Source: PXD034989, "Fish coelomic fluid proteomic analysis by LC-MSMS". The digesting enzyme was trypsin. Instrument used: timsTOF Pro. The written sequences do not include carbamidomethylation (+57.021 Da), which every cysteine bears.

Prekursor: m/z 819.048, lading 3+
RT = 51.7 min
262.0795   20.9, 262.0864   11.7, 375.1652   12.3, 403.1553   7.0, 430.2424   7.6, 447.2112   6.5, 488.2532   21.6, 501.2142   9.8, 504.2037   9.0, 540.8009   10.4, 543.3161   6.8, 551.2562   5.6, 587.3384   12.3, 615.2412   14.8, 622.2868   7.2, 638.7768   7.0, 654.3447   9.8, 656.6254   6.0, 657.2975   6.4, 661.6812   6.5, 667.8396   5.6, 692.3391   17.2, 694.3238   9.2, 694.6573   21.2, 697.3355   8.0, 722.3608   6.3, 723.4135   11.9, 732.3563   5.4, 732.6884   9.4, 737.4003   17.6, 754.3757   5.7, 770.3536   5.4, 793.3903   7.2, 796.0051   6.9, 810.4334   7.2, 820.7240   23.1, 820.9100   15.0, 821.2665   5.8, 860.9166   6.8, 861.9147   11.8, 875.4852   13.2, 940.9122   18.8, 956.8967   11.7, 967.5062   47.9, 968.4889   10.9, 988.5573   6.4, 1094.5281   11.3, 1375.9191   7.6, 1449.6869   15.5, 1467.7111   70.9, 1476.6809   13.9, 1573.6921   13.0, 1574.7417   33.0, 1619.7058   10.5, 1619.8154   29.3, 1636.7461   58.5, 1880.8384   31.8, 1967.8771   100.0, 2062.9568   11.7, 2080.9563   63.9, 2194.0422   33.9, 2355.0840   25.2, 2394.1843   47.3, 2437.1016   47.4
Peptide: TCLISCGGHIFDNNEGHLASPR, very likely, 90%
Chemical formula: C102H159N33O34S2
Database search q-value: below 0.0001
Observed mass: 2454.122 Da
Annotated peaks: 430.24: y4, 543.32: y5, 737.40: y7, 1094.53: y10, 860.92: y16++, 1880.84: y17, 940.91: y17++, 1967.88: y18, 2080.96: y19, 694.32: y19+++, 2194.04: y20, 262.09: b2, 375.17: b3, 488.25: b4, 956.90: b17++, 2062.96: y19-H2O, 694.66: y19+++ M+1